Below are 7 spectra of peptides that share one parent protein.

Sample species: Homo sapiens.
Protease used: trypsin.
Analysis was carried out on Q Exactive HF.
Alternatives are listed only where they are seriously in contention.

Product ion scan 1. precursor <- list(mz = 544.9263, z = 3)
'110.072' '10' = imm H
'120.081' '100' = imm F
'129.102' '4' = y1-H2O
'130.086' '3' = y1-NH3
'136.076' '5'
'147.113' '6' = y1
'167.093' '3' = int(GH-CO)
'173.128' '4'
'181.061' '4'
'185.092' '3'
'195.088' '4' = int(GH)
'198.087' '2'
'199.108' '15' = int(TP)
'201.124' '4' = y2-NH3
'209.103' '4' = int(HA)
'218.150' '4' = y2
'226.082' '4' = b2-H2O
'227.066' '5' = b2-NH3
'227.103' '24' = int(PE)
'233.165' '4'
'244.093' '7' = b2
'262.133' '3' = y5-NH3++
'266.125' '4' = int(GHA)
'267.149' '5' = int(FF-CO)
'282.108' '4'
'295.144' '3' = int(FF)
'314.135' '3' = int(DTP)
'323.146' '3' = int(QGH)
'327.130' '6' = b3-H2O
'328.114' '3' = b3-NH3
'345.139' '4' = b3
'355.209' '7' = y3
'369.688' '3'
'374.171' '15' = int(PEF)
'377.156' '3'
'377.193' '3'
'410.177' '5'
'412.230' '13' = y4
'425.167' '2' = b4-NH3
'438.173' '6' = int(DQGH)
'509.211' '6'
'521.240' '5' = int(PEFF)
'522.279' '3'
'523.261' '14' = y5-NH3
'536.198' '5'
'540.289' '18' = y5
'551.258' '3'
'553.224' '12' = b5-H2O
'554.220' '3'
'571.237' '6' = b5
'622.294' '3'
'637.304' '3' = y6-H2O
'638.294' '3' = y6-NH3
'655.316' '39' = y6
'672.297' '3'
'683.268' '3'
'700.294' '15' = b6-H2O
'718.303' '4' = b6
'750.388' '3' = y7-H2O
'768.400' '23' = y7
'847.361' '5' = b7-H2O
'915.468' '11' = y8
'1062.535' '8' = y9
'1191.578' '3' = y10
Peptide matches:
1. QDTPEFFIDQGHAK (firm, 99%)

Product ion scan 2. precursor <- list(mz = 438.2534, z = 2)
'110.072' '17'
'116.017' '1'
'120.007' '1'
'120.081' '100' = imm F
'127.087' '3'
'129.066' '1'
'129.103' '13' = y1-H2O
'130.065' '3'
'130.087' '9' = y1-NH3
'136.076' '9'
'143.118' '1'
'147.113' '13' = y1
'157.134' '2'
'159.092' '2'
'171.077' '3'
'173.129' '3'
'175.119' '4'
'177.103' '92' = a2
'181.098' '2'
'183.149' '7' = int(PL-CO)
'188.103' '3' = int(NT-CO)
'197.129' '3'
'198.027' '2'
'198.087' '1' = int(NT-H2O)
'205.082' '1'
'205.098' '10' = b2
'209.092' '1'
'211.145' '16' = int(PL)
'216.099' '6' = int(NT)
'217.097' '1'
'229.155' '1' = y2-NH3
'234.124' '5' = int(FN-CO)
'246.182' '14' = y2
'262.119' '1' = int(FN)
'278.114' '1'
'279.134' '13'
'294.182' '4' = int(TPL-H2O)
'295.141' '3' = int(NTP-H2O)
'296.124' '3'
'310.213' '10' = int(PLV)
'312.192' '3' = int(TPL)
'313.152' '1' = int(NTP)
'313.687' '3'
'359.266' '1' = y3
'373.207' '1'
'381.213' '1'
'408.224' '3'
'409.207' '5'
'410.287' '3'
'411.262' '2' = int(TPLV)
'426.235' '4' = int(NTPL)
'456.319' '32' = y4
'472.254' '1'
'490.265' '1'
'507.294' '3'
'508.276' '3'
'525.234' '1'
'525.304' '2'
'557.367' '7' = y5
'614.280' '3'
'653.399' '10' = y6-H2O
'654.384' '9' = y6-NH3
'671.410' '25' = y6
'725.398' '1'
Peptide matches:
1. GFNTPLVK (firm, 99%)

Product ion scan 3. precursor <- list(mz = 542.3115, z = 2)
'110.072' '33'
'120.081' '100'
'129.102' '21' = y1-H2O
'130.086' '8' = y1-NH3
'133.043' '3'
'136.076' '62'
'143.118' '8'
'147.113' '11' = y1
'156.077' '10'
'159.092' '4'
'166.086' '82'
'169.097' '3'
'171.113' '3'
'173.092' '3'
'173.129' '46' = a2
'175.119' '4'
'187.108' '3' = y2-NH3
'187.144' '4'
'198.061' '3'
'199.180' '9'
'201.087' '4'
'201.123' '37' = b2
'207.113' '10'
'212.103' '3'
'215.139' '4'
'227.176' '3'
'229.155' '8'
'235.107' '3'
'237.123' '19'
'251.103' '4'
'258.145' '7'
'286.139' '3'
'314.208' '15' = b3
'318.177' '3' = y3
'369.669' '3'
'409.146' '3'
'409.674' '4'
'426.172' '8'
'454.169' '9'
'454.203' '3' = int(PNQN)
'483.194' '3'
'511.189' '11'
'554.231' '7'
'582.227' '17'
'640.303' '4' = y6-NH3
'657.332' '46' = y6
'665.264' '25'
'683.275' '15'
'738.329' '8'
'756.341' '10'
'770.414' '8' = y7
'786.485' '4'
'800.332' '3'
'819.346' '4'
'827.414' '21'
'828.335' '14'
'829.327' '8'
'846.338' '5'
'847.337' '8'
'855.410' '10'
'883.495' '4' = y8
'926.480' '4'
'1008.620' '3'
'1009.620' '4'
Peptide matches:
1. SILLPNQNGK (firm, 99%)

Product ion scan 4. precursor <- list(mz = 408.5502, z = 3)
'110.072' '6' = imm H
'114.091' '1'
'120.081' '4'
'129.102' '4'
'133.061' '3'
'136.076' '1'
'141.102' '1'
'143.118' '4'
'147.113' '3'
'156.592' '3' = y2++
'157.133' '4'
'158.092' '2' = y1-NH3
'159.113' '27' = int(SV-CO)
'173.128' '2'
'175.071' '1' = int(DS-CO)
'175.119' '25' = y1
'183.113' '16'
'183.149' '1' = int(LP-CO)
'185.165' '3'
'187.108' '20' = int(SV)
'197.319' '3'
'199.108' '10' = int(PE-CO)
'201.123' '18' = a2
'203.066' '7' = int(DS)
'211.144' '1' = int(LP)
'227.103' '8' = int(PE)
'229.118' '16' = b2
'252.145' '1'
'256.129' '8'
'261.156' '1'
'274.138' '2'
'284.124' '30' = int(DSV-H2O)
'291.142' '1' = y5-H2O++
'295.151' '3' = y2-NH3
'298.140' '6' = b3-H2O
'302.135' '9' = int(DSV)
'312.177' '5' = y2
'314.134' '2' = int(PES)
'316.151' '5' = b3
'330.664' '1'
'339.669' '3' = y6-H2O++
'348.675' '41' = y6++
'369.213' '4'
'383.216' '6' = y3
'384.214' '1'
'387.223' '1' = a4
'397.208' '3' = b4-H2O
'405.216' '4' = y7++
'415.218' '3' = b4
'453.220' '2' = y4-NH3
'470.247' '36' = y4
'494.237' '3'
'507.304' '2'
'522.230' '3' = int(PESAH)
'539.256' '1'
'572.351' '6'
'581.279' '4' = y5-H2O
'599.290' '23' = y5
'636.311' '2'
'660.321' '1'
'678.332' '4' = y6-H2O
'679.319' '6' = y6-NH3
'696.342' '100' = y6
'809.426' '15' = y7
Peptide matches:
1. LDSVLPESAHR (firm, 99%)

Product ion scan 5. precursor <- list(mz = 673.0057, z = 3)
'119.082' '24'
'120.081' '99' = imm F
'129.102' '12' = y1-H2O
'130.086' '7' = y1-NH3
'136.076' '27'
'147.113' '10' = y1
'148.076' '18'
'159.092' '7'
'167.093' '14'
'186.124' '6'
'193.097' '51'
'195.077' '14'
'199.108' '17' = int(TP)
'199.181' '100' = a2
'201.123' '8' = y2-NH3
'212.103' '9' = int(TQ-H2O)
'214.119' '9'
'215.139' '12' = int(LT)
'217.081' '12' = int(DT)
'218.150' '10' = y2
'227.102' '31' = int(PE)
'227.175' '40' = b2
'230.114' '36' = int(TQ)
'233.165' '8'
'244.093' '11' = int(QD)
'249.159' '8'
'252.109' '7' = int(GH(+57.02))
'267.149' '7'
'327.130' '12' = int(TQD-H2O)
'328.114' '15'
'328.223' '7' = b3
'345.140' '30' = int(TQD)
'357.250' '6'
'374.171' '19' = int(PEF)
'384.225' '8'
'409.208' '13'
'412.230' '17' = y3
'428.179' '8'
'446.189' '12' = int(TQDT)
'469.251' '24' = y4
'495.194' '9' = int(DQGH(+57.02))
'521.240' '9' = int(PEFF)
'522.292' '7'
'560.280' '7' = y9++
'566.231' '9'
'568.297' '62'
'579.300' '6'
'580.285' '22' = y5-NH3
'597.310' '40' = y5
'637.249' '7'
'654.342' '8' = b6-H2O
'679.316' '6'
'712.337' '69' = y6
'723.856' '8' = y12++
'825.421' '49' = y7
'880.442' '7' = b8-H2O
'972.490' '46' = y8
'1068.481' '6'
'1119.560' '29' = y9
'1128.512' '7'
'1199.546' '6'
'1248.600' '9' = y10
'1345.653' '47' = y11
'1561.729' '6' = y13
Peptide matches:
1. ILTQDTPEFFIDQGH(+57.02)AK (good, 90%)

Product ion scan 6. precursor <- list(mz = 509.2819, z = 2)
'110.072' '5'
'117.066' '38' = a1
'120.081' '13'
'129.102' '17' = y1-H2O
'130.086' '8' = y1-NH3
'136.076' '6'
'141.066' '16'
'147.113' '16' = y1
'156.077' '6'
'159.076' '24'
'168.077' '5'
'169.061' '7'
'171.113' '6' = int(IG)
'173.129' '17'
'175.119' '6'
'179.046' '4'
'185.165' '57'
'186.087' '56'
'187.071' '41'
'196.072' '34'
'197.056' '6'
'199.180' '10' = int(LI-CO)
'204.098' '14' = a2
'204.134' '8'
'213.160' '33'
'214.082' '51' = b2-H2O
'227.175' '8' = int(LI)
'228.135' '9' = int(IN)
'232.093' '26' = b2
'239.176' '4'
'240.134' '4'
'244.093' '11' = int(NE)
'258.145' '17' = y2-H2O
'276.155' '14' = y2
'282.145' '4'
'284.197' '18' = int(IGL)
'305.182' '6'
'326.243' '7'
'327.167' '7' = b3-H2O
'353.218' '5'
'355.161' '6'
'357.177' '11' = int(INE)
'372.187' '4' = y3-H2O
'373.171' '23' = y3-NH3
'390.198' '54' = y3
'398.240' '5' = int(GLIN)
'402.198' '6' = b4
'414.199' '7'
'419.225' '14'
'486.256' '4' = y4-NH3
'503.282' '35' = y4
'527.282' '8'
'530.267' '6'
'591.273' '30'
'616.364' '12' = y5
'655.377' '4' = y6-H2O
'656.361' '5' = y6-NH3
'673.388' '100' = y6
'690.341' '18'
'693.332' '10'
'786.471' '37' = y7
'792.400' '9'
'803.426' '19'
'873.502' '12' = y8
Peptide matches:
1. (+57.02)-SSIGLINEK (good, 90%)

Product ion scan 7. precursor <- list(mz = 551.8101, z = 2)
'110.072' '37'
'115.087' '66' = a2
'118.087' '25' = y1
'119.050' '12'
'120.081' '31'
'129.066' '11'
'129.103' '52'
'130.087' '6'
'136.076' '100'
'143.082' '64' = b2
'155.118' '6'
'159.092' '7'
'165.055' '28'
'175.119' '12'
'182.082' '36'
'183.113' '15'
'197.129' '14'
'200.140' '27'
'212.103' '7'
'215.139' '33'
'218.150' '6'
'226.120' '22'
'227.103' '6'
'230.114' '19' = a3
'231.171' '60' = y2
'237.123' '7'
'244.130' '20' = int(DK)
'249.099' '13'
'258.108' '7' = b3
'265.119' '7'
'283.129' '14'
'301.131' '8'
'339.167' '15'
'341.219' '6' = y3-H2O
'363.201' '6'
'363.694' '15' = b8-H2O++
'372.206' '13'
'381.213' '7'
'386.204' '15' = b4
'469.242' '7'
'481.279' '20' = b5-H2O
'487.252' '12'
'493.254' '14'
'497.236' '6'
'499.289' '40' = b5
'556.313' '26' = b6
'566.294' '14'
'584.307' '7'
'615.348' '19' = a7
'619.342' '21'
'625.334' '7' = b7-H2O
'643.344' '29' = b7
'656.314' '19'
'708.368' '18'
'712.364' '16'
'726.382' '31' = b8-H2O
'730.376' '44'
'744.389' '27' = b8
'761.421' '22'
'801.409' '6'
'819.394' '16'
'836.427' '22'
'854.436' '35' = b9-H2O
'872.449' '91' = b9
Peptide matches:
1. AADKLGSTQIV (firm, 99%)

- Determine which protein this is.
  BPI fold-containing family B member 1 (BPIFB1, Q8TDL5).

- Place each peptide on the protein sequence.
  GFNTPLVK (119-126), LDSVLPESAHR (306-316), SSIGLINEK (319-327), AADKLGSTQIV (328-338), ILTQDTPEFFIDQGHAK (340-356), QDTPEFFIDQGHAK (343-356), SILLPNQNGK (432-441).

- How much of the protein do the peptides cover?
  66 of 484 residues, which is 14%.